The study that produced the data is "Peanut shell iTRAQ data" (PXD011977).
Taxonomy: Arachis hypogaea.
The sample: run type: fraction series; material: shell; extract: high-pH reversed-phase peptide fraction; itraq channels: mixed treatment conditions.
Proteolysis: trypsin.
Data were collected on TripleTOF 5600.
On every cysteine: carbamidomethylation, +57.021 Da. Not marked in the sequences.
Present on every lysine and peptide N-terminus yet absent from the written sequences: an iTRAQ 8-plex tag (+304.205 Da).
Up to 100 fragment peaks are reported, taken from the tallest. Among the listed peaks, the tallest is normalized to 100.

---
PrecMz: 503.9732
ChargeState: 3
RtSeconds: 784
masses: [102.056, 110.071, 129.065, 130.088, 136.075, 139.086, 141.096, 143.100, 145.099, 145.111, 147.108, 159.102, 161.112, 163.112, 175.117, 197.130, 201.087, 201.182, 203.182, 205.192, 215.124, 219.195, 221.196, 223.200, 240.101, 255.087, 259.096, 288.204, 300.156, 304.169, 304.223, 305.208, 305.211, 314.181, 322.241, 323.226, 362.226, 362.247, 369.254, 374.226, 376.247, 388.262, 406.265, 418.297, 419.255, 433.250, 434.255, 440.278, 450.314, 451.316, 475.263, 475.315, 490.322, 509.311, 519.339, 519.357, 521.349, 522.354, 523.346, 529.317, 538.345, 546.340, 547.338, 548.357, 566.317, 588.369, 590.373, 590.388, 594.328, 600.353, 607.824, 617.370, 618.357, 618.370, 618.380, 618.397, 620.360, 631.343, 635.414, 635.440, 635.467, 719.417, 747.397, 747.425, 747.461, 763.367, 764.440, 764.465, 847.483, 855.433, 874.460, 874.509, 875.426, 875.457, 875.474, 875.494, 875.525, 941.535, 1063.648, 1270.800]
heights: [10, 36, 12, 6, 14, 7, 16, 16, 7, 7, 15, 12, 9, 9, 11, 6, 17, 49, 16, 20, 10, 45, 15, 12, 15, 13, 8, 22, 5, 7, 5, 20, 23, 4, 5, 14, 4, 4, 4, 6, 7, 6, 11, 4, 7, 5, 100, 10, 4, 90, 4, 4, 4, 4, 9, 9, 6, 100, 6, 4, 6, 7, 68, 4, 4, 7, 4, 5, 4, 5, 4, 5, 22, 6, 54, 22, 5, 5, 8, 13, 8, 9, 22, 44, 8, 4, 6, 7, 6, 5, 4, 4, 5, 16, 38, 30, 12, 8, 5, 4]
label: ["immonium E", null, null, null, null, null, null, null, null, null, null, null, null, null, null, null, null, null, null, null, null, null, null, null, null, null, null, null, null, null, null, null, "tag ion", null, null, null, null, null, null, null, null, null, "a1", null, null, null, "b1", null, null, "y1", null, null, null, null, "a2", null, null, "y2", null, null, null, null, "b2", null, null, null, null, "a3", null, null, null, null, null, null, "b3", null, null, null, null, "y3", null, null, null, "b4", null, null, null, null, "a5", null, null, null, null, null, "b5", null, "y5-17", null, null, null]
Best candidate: ELAEQIAK
Probability: 99%
Lower-ranked matches: -
Theoretical neutral mass: 1508.9024 Da | Precursor mass error: -3.0 ppm | Share of listed intensity explained: 41% | Cleavages seen: 7 of 7 | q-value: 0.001 | Observed mass: 1508.898 Da | Order taken from the database: none